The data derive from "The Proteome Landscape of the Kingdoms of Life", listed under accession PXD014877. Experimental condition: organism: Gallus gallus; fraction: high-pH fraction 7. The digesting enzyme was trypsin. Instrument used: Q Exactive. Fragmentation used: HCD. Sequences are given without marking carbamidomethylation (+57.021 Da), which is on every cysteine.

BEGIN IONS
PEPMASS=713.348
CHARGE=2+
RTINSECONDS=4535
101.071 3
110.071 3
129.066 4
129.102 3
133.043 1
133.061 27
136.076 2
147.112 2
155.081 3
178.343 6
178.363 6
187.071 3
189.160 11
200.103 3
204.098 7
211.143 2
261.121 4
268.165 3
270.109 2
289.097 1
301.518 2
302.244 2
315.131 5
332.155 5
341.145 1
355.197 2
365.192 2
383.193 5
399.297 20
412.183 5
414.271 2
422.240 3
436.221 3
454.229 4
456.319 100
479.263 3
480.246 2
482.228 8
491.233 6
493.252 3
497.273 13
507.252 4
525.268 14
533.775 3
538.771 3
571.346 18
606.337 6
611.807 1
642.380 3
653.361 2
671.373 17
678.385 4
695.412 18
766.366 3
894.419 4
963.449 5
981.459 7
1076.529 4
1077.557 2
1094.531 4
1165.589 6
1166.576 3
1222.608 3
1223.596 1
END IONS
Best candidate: GAVHQLCQSLAGAN (confident, 99%)
PTMs: only the fixed ones | Chemical formula: C58H96N20O20S | Cleavages seen: 11 of 13 | Protein: Dihydropteridine reductase (QDPR, A0A8V0Y9C4) | Taxon: Gallus gallus | Termini: one end was not made by the enzyme | Residues the ladder does not order: G1-A2, V3-H4
Ion assignments:
mz,ion
101.071,a2
110.071,imm H
129.066,b2
133.043,imm C(cam)
133.061,y1
187.071,y2-NH3
200.103,int AGA
204.098,y2
261.121,y3
315.131,y4-NH3
332.155,y4
365.192,b4
482.228,b9-H2O(2+)
491.233,b9(2+)
493.252,b5
538.771,b10-H2O(2+)
606.337,b6
611.807,b12(2+)
766.366,b7
894.419,b8
963.449,b9-H2O
981.459,b9
1076.529,b10-H2O
1094.531,b10
1165.589,b11
1222.608,b12